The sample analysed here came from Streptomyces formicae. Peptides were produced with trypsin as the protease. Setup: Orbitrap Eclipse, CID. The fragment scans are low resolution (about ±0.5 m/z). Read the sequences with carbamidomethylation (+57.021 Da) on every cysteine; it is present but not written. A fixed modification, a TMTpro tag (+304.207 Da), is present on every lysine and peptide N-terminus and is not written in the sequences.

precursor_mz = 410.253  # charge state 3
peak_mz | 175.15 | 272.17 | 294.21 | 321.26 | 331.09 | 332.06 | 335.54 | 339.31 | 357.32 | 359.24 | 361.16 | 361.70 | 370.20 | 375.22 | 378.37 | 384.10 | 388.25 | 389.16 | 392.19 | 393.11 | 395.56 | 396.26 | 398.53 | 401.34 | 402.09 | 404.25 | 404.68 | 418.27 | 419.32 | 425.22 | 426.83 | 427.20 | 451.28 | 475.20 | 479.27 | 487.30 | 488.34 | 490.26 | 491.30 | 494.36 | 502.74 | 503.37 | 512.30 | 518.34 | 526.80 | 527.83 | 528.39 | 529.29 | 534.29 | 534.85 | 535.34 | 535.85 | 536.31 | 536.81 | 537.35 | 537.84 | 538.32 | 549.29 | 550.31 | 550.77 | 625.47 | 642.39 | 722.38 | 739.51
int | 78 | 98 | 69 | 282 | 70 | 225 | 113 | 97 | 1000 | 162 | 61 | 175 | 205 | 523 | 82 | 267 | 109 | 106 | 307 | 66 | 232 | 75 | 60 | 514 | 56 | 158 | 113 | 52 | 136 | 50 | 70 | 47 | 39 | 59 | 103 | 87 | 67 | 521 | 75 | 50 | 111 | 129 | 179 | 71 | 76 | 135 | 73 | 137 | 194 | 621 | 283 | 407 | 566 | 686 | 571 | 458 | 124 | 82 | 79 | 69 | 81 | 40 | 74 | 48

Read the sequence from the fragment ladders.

From precursor m/z 410.253 and charge 3+, the neutral mass comes to 1227.737 Da.

y series from the C-terminal end, starting value H2O + H+ (19.018):
y1 175.15: +156.13 = R
y2 272.17: +97.02 = P
y4 529.29: +257.12 = possibly A + W, or C(+57.02) + P, or E + Q, or R + T
y5 642.39: +113.10 = L/I
y6 739.51: +97.12 = P
Subtracting the last y ion from MH+: 489.23 = possibly A + N, or G + Q, after taking off the terminal +304.21

b ions read from the N-terminal end; the starting point is a proton (1.007):
b1 419.32: +418.31 = N with the terminal +304.21
b2 490.26: +70.94 = A

Putting the steps together: NAPL[gap 257.12]PR. This is not a full sequence. L = Leu or Ile.

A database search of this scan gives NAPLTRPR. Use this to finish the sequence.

TR accounts for the 257.12 gap (calc. 257.149).
Total: 1227.737 Da calculated, 1227.737 Da from the precursor.

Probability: 99%
Annotation: 175.15 is y1, 272.17 is y2, 370.20 is y6++, 392.19 is b5-H2O++, 401.34 is b5++, 404.25 is precursor-H2O+++, 419.32 is b1, 479.27 is b6++, 490.26 is b2, 491.30 is b2 isotope, 527.83 is b7++, 529.29 is y4, 642.39 is y5, 739.51 is y6